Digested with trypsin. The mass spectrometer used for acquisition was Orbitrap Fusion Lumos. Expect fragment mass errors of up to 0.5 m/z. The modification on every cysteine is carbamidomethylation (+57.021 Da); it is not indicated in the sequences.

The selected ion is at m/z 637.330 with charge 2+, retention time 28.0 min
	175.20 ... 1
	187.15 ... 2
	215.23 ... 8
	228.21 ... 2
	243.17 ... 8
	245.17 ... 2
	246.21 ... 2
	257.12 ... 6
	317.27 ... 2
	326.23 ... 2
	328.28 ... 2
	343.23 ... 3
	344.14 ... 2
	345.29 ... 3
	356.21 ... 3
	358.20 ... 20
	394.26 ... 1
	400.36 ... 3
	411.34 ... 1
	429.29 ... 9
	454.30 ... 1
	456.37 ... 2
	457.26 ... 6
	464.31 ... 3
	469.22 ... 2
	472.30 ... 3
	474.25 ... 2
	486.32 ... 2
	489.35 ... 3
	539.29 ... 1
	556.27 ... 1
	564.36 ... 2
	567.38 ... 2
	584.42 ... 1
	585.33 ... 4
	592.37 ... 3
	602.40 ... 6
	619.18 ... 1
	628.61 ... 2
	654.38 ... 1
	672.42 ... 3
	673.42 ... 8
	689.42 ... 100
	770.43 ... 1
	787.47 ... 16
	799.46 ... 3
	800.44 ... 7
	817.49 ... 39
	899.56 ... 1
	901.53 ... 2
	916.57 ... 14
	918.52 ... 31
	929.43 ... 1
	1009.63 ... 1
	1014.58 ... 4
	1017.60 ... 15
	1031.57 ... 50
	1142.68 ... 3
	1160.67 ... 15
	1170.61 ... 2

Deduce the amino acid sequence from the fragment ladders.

Neutral precursor mass: 1272.645 Da, from m/z 637.330 at charge 2+.

We read the y series from the C-terminus, starting from water plus a proton (19.018):
y1 175.20: +156.18 = R
y2 246.21: +71.01 = A
y3 317.27: +71.06 = A
y4 464.31: +147.04 = F
y5 592.37: +128.06 = K/Q
y6 689.42: +97.05 = P
y7 817.49: +128.07 = K/Q
y8 916.57: +99.08 = V
y9 1031.57: +115.00 = D
y10 1160.67: +129.10 = E
Remaining mass between the last y ion and MH+: 112.98 = L/I

The b-ion series, read from the N-terminus, with a start of 1.007 (one proton):
b2 243.17: +242.16 = a gap consistent with E + L/I, or K/Q + N
b3 358.20: +115.03 = D
b4 457.26: +99.06 = V
b5 585.33: +128.07 = K/Q

matched_peptide = IEDVQPQFAAR; calculated_mass = 1272.646 Da. Telling L from I or K from Q takes more than these masses.

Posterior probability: 0.99
Labelled peaks: 689.42 is y(6) | 1031.57 is y(9) | 817.49 is y(7) | 358.20 is b(3) | 1160.67 is y(10) | 916.57 is y(8) | 429.29 is a(4) | 215.23 is a(2) | 243.17 is b(2) | 800.44 is y(7)-NH3 | 457.26 is b(4) | 1014.58 is y(9)-NH3 | 585.33 is b(5) | 672.42 is y(6)-NH3 | 799.46 is y(7)-H2O | 592.37 is y(5) | 464.31 is y(4) | 345.29 is y(6)++ | 1142.68 is y(10)-H2O | 246.21 is y(2) | 317.27 is y(3) | 175.20 is y(1)